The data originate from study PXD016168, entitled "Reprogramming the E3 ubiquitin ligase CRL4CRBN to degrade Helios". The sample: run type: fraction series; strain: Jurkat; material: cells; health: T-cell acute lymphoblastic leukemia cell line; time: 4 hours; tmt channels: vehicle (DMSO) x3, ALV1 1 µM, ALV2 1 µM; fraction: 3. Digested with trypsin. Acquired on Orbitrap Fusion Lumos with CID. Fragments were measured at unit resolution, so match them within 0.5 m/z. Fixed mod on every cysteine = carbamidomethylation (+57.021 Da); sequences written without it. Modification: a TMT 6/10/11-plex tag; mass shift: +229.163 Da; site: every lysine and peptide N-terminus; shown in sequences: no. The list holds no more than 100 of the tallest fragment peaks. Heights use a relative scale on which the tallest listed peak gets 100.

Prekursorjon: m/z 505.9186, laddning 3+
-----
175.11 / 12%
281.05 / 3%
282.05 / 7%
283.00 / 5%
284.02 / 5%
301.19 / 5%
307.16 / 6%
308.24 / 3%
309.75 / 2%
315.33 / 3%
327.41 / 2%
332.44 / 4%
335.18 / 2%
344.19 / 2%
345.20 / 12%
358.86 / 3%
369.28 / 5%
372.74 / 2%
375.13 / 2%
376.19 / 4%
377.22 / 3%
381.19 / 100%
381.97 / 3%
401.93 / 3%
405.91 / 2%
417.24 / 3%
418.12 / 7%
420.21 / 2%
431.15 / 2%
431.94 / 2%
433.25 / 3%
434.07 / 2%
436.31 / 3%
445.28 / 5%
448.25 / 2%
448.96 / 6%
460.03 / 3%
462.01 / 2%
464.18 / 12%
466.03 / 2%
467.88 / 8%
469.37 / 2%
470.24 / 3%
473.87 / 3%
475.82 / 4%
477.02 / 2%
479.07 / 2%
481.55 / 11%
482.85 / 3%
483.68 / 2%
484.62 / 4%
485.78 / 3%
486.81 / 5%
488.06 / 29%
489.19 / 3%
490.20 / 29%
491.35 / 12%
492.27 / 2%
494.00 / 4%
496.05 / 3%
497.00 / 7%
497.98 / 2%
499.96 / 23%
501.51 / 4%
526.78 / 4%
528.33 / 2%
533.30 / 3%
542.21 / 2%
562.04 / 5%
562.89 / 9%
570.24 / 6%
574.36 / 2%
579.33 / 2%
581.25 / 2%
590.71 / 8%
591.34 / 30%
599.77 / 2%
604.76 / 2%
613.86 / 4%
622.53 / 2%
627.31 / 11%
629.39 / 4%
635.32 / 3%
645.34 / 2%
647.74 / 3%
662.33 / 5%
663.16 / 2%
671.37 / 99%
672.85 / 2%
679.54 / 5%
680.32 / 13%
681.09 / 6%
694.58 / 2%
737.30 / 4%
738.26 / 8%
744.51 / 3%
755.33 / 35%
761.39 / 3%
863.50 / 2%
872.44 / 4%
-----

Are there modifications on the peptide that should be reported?
Nope.

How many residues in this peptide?
Length: 10 residues.

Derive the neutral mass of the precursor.
The calculation (m/z − 1.00728) × 3 returns 1514.734 Da.

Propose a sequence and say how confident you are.
1) RPYDQYSSDR (99%)

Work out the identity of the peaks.
y1 175.11 | b4 2+ 381.19 | y4 464.18 | parent-H2O 3+ 499.96 | y5 627.31 | b9 2+ 671.37 | y6 755.33 | b4 761.39

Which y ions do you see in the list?
y1, y4, y5 and y6.

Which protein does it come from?
Chromodomain-helicase-DNA-binding protein 2 (CHD2, O14647), residues 1698 to 1707.